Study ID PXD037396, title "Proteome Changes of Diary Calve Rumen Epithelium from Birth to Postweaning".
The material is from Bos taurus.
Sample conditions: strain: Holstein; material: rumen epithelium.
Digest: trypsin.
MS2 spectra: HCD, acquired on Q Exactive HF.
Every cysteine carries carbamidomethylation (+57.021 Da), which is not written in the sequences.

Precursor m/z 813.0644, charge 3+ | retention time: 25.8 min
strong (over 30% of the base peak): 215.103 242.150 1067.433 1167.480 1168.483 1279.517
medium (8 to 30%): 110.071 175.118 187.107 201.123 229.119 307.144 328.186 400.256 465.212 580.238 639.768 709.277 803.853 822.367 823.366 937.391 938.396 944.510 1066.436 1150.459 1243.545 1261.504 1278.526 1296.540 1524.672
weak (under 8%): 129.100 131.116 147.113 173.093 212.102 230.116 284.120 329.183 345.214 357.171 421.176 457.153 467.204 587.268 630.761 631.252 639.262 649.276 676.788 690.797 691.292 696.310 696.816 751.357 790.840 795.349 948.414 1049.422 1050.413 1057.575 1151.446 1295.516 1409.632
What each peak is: no ion series assigned
Likeliest peptide: unassigned
Neutral mass: 2436.171 Da